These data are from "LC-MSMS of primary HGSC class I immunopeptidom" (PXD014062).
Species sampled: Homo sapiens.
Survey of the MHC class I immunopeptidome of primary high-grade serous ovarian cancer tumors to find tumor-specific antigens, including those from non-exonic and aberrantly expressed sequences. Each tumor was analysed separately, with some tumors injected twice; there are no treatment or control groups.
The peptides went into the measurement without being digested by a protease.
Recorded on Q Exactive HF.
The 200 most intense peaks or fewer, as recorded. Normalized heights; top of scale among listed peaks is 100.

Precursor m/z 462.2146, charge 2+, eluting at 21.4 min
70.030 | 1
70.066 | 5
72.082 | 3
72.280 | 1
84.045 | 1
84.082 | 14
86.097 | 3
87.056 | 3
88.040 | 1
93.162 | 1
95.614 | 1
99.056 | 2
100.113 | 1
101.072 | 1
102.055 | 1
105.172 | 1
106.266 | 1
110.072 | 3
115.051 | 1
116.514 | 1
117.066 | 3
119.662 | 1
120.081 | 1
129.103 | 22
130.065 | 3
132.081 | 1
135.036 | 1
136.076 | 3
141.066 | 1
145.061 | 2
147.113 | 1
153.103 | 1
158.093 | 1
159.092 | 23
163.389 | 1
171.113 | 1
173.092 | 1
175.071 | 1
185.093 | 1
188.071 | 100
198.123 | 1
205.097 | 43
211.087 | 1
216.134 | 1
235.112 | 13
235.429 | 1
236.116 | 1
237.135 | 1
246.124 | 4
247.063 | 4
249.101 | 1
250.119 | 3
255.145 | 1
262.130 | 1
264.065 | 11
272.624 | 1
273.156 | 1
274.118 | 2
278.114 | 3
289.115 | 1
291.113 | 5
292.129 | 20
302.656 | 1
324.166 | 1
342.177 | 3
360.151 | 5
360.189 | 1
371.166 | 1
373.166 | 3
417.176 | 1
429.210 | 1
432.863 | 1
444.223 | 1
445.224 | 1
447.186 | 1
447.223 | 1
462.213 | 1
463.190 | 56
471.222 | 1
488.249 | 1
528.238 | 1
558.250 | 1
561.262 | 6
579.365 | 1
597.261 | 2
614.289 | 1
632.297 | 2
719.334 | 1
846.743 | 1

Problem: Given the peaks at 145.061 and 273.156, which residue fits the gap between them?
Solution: The gap is 128.095, which matches lysine (K), residue mass 128.095.

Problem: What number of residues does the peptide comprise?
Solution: Its length is 9 residues.

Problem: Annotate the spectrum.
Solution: 84.08 K-17 immonium; 87.06 N immonium; 117.07 a2; 145.06 b2; 159.09 W immonium; 205.10 y1; 255.15 b3-18; 272.62 b6-17^2; 273.16 b3; 274.12 y2-18; 289.12 SSN internal; 292.13 y2; 342.18 b4-18; 360.15 SSNA internal; 360.19 b4; 429.21 b5-18; 447.22 b5; 462.21 prec^2; 561.26 b6; 614.29 b7-18; 632.30 b7; 719.33 b8

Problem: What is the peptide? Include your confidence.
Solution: {"GSKSSNASW": "99%"}

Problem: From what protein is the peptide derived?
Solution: Trinucleotide repeat-containing gene 6B protein (TNRC6B, Q9UPQ9), residues 1468 to 1476.

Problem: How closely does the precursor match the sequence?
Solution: The calculated m/z comes out at 462.2145, for an error of +0.2 ppm.

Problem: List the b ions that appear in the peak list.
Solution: b2, b3, b4, b5, b6, b7 and b8.

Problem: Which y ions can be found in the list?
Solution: y1 and y2.